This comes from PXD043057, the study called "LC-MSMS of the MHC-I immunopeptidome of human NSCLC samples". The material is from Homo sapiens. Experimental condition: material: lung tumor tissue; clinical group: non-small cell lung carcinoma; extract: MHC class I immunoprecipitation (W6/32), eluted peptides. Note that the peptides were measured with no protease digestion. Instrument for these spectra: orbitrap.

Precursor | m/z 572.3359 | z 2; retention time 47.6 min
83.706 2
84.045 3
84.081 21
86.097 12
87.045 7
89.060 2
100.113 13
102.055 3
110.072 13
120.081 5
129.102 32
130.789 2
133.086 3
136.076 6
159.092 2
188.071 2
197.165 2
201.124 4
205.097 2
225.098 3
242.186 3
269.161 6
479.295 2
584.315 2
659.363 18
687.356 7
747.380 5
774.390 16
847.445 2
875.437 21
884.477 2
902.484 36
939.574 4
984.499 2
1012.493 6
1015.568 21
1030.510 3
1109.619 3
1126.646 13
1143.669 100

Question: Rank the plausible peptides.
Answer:
1. KLKDIRNAW, near certain, 99%

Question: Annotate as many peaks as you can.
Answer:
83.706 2 ?
84.045 3 ?
84.081 21 imm. K-NH3
86.097 12 imm. L/I
87.045 7 ?
89.060 2 ?
100.113 13 ?
102.055 3 ?
110.072 13 ?
120.081 5 ?
129.102 32 ?
130.789 2 ?
133.086 3 ?
136.076 6 ?
159.092 2 imm. W
188.071 2 ?
197.165 2 ?
201.124 4 ?
205.097 2 y1
225.098 3 ?
242.186 3 b2
269.161 6 ?
479.295 2 ?
584.315 2 ?
659.363 18 y5
687.356 7 ?
747.380 5 ?
774.390 16 y6
847.445 2 ?
875.437 21 ?
884.477 2 y7-H2O
902.484 36 y7
939.574 4 b8
984.499 2 ?
1012.493 6 ?
1015.568 21 y8
1030.510 3 ?
1109.619 3 ?
1126.646 13 ?
1143.669 100 prec

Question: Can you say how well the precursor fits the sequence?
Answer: Error +1.1 ppm vs. calculated m/z 572.3353.

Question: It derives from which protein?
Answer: mRNA turnover protein 4 homolog (MRTO4, Q9UKD2), residues 52 to 60.

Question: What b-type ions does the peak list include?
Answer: b2 and b8.